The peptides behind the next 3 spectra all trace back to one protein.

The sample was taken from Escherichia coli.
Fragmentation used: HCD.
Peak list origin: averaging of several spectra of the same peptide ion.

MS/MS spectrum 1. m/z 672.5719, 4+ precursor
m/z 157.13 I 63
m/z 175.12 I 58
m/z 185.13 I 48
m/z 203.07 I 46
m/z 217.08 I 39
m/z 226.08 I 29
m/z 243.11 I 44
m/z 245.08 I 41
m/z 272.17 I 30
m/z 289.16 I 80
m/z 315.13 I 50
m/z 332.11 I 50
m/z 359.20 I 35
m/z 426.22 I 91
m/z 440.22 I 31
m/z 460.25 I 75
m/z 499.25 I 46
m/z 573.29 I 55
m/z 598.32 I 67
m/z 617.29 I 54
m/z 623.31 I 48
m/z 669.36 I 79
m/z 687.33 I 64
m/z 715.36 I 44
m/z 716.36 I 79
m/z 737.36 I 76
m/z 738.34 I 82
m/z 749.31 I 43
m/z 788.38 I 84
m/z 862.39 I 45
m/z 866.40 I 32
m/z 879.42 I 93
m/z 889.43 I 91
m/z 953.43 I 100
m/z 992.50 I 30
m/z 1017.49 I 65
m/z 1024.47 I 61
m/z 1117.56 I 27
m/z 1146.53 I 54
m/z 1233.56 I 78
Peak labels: y1 +R = 175.12; y2 +N = 289.16; y3 +H = 426.22; y4 +F = 573.29; y5 +N = 687.33; y6 +T = 788.38; y7 +T = 889.43; y8 +Q = 1017.49; y9 +E = 1146.53; y10 +S = 1233.56; y10 2+ = 617.29; y12 2+ +NQ = 738.34; y16 2+ = 953.43; b2 +LA = 185.13; b5 +GEQ = 499.25; b6 +V = 598.32; b7 +A = 669.36; a2 = 157.13; SD internal = 203.07; SE internal = 217.08; NQ internal = 243.11; DE internal = 245.08; GEQ internal = 315.13; SDE internal = 332.11
Likeliest peptide: LAGEQVALSDEVNQSEQTTNFHNR
Est. probability: 0.99

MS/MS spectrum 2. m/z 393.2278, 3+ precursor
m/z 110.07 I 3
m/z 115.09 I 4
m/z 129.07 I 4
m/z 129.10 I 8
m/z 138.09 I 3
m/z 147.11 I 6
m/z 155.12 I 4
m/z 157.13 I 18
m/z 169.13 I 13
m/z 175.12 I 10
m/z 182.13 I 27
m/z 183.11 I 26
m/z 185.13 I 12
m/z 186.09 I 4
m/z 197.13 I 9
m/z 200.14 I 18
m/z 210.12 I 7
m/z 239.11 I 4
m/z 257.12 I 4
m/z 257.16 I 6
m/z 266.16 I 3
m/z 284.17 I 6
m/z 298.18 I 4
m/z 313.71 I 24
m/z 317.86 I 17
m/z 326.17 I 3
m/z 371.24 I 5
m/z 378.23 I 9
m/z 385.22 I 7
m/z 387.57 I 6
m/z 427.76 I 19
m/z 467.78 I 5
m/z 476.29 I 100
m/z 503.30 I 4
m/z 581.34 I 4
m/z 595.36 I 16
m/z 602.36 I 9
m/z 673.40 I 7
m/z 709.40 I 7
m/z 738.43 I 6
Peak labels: y1 +K = 147.11; y2 +H = 284.17; y3 +T = 385.22; y5 +PL = 595.36; y5 2+ = 298.18; y6 +N = 709.40; b2 +LA = 185.13; y1-H2O = 129.10; y2-H2O = 266.16; a2 = 157.13; imm(H) = 110.07
Likeliest peptide: LAAGGVNPLTHK
Est. probability: 0.99

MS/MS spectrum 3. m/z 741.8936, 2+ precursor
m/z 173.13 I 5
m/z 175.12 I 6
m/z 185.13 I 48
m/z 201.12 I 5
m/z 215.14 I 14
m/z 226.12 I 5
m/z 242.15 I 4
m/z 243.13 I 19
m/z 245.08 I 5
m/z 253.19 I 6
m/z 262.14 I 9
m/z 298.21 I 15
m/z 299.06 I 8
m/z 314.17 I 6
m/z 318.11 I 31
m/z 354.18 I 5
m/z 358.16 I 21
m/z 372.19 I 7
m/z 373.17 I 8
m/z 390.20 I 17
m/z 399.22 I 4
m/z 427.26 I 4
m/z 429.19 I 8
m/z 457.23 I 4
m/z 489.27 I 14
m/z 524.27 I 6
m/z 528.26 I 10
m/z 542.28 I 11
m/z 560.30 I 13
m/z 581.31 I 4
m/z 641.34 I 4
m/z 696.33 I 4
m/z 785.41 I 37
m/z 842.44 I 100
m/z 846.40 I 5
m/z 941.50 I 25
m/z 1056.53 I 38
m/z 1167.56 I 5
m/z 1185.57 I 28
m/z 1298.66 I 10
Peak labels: y2 +DK = 262.14; y3 +Q = 390.20; y4 +V = 489.27; y5 +A = 560.30; y7 +PQ = 785.41; y8 +G = 842.44; y9 +V = 941.50; y10 +D = 1056.53; y11 +E = 1185.57; y12 +L = 1298.66; b2 +LA = 185.13; b3 +L = 298.21; b4 +E = 427.26; b5 +D = 542.28; b6 +V = 641.34; y3-H2O = 372.19; y3-NH3 = 373.17; y11-H2O = 1167.56; b5-H2O = 524.27; LE-CO internal = 215.14; PQ internal = 226.12; LE internal = 243.13; ED internal = 245.08; ALE internal = 314.17; GPQA internal = 354.18; LED internal = 358.16; ALED internal = 429.19; LEDV internal = 457.23
Likeliest peptide: LALEDVGPQAVQDK
Est. probability: 0.99

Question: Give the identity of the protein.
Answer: Glutaminase 1 (glsA1, P77454).

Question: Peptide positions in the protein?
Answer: LALEDVGPQAVQDK (75-88), LAGEQVALSDEVNQSEQTTNFHNR (146-169), LAAGGVNPLTHK (212-223).

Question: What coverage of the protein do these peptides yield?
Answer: Residue count: 50 covered of 310 total (16%).